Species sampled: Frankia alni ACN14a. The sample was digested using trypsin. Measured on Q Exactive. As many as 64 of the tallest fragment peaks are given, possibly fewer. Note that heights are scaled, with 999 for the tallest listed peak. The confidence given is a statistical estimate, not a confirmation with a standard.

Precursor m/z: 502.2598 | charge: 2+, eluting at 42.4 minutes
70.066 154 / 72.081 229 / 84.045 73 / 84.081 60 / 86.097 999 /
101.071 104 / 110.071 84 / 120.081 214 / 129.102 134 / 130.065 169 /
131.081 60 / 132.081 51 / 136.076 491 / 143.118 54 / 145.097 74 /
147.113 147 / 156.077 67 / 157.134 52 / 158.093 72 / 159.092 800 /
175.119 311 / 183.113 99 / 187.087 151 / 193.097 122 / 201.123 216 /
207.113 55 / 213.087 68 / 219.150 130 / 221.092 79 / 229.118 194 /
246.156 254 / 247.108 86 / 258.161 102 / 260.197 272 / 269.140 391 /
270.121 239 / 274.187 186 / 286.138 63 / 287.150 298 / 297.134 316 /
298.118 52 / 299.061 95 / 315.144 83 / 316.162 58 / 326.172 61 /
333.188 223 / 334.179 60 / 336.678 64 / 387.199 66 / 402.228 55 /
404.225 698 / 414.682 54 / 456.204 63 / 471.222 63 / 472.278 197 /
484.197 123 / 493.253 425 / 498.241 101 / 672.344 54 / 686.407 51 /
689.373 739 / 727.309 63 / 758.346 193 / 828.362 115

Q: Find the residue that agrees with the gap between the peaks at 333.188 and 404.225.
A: The spacing of 71.037 matches alanine (A), whose residue mass is 71.037.

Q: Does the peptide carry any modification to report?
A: No, none.

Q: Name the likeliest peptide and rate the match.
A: QWWVAGTR
Confidence in the match: 99%

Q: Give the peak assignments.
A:
m/z 159.09: imm(W)
m/z 689.37: y6
m/z 404.23: y4
m/z 493.25: p-H2O^2+
m/z 297.13: b2-H2O
m/z 175.12: y1
m/z 287.15: a2
m/z 72.08: imm(V)
m/z 333.19: y3
m/z 484.20: b3-NH3
m/z 101.07: a1
m/z 315.14: b2
m/z 84.05: imm(Q-NH3)
m/z 158.09: y1-NH3
m/z 387.20: y4-NH3
m/z 336.68: y6-NH3^2+
m/z 316.16: y3-NH3
m/z 672.34: y6-NH3
m/z 298.12: b2-NH3

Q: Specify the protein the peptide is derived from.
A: Nicotinate-nucleotide--dimethylbenzimidazole phosphoribosyltransferase (cobT, Q0RFG3), residues 294 to 301.

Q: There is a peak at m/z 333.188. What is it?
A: The ion y3 gives the peak at m/z 333.188; it corresponds to the last 3 residues (GTR), charge 1+.

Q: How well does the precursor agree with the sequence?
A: That is an error of +1.5 ppm, since the calculated m/z is 502.2591.

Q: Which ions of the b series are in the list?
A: b2.